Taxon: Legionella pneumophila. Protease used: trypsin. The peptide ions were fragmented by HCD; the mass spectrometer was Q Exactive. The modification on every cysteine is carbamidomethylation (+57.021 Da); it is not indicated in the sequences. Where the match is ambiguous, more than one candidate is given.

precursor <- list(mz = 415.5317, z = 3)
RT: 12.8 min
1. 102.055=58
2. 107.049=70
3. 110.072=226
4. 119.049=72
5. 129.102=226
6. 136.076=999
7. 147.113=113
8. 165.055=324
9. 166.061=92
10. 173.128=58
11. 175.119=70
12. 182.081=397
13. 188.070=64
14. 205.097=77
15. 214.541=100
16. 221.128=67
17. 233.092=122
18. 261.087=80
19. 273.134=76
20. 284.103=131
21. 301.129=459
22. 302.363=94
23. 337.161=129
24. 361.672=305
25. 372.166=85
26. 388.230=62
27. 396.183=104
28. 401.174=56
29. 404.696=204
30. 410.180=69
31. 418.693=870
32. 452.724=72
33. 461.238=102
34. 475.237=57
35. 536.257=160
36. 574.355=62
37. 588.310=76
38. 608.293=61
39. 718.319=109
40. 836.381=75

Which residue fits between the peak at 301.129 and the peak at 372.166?
The separation is 71.037, consistent with alanine (A) at residue mass 71.037.

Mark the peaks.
[(136.076, "imm(Y)"), (418.693, "b(7)(2+)"), (301.129, "b(2)"), (182.081, "y(1)"), (361.672, "b(6)(2+)"), (110.072, "imm(H)"), (372.166, "b(3)"), (273.134, "a(2)"), (836.381, "b(7)"), (410.180, "b(7)-17(2+)"), (608.293, "b(5)"), (475.237, "b(8)(2+)")]

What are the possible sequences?
YHAVHNNINY
Estimated confidence: 0.99

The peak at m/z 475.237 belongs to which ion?
The peak at m/z 475.237 belongs to b(8)(2+), i.e. the first 8 residues (YHAVHNNI), charge 2+.

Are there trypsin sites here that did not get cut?
There are none.

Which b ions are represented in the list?
b2, b3, b5, b6, b7 and b8.